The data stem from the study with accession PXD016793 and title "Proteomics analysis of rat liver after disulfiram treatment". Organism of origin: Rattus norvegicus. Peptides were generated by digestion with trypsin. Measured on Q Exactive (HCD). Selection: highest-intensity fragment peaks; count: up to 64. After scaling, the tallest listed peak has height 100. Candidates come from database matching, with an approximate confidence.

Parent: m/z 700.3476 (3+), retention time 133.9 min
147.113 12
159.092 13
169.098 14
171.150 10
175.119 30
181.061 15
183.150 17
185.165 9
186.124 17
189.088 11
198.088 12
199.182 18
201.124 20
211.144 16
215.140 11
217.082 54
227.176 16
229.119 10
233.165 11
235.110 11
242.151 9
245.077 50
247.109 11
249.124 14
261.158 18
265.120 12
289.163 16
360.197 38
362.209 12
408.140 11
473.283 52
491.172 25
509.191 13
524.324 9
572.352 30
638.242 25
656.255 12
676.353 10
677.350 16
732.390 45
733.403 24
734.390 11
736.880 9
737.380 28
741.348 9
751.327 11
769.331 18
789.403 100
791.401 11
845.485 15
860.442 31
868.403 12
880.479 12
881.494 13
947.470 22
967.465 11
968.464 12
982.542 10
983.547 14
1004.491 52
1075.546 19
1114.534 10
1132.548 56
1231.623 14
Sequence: DEYTFIVVGAGSAGC(cam)VLANR
Estimated probability: 0.99
Mods: carbamidomethylation on C15 | Formula: C91H143N25O30S | Calculated monoisotopic mass: 2098.0153 Da | Precursor mass error: +2.7 ppm | Cleavages seen: 18 of 19 | Source protein: Choline dehydrogenase, mitochondrial (Chdh, Q6UPE0) | Position in protein: 44-63 | Measured neutral mass: 2098.021 Da | Order not fixed by the main ion series: D1-E2
Peaks accounted for: 789.403 y7 | 1132.548 y12 | 217.082 a2 | 473.283 y4 | 1004.491 y10 | 245.077 b2 | 732.390 y6 | 360.197 y3 | 860.442 y8 | 572.352 y5 | 175.119 y1 | 491.172 b4-18 | 638.242 b5-18 | 947.470 y9 | 1075.546 y11 | 769.331 b6 | 261.158 internal-FI | 289.163 y2 | 249.124 internal-TF | 1231.623 y13 | 509.191 b4 | 362.209 internal-TFI | 656.255 b5 | 868.403 b7 | 265.120 internal-YT | 968.464 b8 isotope | 408.140 b3 | 233.165 internal-FI-28 | 967.465 b8 | 247.109 internal-YT-18 | 751.327 b6-18 | 1114.534 y12-18 | 741.348 a6